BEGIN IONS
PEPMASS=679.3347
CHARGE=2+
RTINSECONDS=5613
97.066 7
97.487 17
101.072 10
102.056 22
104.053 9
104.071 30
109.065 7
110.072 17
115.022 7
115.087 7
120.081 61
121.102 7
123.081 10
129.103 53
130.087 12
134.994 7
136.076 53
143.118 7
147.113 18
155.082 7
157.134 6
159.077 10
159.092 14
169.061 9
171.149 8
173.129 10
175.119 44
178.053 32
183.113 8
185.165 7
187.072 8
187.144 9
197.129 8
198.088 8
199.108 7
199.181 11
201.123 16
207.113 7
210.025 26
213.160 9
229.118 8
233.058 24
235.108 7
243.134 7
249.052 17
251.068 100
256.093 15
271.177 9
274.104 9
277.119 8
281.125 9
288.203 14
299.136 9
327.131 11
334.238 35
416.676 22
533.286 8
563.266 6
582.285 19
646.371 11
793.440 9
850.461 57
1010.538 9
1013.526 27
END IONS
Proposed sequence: EGSAYGFINMIR - 99%
Mods: none; Explained intensity: 36%; Bond coverage: 9 of 11; Observed mass: 1356.655 Da; Order not fixed by the main ion series: E1-G2, N9-M10
Fragment ions: 102.056: a1; 104.053: imm(M); 120.081: imm(F); 136.076: imm(Y); 159.077: a2; 169.061: b2-H2O; 175.119: y1; 187.072: b2; 256.093: b3-H2O; 271.177: y2-NH3; 274.104: b3; 288.203: y2; 327.131: b4-H2O; 533.286: y4; 646.371: y5; 793.440: y6; 850.461: y7; 1013.526: y8

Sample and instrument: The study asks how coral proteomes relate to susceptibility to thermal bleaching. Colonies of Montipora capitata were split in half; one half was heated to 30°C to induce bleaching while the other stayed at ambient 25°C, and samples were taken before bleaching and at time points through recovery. Proteolysis: trypsin. The spectra come from Q Exactive, and fragmentation was by HCD.